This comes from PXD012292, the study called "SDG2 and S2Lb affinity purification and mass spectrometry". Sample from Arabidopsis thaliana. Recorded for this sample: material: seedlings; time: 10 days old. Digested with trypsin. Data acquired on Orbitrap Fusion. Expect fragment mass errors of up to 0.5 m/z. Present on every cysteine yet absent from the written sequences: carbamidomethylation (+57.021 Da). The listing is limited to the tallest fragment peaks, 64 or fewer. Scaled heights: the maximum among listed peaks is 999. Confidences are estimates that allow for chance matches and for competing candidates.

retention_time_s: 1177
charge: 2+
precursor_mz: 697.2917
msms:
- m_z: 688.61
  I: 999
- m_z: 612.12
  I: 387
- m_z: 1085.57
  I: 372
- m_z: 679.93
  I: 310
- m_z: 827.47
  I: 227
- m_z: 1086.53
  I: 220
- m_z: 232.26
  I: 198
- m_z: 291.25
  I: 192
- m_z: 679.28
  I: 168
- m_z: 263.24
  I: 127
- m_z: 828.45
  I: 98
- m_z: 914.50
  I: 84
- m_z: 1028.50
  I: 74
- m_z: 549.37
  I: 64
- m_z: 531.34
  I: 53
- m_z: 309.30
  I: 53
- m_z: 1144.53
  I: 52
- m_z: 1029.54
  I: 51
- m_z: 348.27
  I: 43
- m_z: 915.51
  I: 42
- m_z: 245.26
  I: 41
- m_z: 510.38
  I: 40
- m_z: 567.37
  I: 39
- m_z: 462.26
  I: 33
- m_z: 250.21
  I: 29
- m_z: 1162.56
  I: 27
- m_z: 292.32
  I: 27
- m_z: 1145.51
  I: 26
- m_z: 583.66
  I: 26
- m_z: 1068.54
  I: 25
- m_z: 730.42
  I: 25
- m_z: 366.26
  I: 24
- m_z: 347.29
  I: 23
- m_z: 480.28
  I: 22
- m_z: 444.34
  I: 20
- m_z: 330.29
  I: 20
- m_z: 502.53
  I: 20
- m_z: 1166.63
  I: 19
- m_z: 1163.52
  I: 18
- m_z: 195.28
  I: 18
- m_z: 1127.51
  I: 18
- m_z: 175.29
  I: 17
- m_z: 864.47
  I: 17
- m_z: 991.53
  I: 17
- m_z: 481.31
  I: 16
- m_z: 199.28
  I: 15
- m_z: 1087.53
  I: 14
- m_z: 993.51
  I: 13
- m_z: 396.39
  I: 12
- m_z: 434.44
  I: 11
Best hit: [Acetyl]-EHGNSPGYYDGR - 75%; else something unlisted - 25%
Observed mass: 1392.569 Da
Assigned peaks: 175.29 y(1) | 232.26 y(2) | 347.29 y(3) | 510.38 y(4) | 730.42 y(6) | 827.47 y(7) | 914.50 y(8) | 1028.50 y(9) | 1085.57 y(10) | 612.12 y(11)++ | 309.30 b(2) | 366.26 b(3) | 480.28 b(4) | 567.37 b(5) | 1162.56 b(10) | 330.29 y(3)-NH3 | 1068.54 y(10)-NH3 | 291.25 b(2)-H2O | 348.27 b(3)-H2O | 462.26 b(4)-H2O | 549.37 b(5)-H2O | 1144.53 b(10)-H2O | 688.61 precursor-H2O++ | 828.45 y(7) isotope | 915.51 y(8) isotope | 1086.53 y(10) isotope | 1163.52 b(10) isotope